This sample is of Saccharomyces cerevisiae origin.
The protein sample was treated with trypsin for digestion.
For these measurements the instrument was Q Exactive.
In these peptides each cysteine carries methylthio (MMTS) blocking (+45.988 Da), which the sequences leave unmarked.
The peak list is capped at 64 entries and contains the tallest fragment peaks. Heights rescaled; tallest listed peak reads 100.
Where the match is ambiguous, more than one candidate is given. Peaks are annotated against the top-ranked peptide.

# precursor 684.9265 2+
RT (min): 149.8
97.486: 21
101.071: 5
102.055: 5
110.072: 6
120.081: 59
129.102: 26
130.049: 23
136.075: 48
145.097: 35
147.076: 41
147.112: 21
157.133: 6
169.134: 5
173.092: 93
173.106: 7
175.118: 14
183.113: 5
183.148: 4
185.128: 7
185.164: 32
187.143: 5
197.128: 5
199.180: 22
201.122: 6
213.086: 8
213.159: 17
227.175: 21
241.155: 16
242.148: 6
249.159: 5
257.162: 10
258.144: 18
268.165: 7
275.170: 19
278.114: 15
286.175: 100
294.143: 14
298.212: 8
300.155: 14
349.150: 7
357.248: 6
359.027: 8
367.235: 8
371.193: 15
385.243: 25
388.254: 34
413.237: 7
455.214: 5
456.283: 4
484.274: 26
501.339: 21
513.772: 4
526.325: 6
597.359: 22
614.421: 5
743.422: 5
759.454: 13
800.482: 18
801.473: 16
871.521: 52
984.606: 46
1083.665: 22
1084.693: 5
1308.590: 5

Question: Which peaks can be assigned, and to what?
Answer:
  147.112 y(1) +K
  275.170 y(2) +Q
  388.254 y(3) +I
  501.339 y(4) +L
  614.421 y(5) +L
  800.482 y(7) +DA
  871.521 y(8) +A
  984.606 y(9) +L
  1083.665 y(10) +V
  173.092 b(2) +TA
  286.175 b(3) +L
  385.243 b(4) +V
  129.102 y(1)-H2O
  257.162 y(2)-H2O
  258.144 y(2)-NH3
  268.165 b(3)-H2O
  367.235 b(4)-H2O
  145.097 a(2)
  357.248 a(4)
  157.133 internal AL-CO
  185.128 internal AL
  185.164 internal LV-CO
  199.180 internal LL-CO
  213.159 internal LV
  227.175 internal LL
  242.148 internal IQ
  298.212 internal ALL
  300.155 internal LAD
  371.193 internal LADA
  413.237 internal DALL
  101.071 imm(Q)

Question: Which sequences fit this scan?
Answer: TALVLADALLIQK
Assignment confidence: firm, 99%